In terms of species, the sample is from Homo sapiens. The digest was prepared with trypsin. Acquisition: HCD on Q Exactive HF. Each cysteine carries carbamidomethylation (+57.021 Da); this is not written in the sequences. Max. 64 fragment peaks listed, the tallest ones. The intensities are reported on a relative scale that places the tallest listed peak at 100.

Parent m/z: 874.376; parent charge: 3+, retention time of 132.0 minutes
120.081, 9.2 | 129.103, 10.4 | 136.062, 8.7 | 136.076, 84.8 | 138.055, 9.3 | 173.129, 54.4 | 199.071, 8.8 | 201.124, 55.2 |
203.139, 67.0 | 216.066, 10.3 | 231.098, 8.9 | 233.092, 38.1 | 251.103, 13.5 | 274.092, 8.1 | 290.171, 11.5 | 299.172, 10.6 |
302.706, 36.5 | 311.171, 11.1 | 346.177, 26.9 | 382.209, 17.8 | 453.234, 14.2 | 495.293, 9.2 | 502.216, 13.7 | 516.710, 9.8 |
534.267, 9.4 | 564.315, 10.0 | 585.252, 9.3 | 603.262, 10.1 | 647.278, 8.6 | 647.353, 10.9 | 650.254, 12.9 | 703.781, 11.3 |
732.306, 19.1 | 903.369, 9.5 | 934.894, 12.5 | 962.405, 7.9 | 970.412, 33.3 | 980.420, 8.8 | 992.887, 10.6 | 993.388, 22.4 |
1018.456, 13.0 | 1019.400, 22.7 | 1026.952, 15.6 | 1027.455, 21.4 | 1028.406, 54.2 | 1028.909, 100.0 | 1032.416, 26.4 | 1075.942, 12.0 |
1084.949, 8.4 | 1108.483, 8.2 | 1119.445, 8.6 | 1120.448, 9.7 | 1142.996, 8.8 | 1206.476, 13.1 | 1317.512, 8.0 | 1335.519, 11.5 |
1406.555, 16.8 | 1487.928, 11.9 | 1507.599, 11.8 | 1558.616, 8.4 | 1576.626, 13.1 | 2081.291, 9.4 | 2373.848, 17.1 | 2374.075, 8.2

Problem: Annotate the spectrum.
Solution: {"136.076": "immonium Y", "173.129": "internal-SL-CO", "201.124": "internal-SL", "203.139": "y2", "231.098": "internal-ET", "233.092": "internal-YS-H2O", "251.103": "internal-YS", "290.171": "y3", "299.172": "internal-NAI", "311.171": "internal-PVN", "382.209": "internal-PVNA", "453.234": "y4", "495.293": "internal-PVNAI", "502.216": "b4", "516.710": "b9 2+", "585.252": "b5-H2O", "603.262": "b5", "703.781": "b13 2+", "732.306": "b6", "903.369": "b8", "992.887": "b18 2+", "993.388": "b18 2+ isotope", "1019.400": "b19-H2O 2+", "1028.406": "b19 2+", "1028.909": "b19 2+ isotope", "1032.416": "b9", "1075.942": "b20-H2O 2+", "1084.949": "b20 2+", "1119.445": "b10", "1120.448": "b10 isotope", "1206.476": "b11", "1317.512": "b12-H2O", "1335.519": "b12", "1406.555": "b13", "1507.599": "b14", "1576.626": "b15-H3PO4"}

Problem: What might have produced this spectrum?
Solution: DKEETEGNESSEATS(ph)PVNAIYSLA (0.98)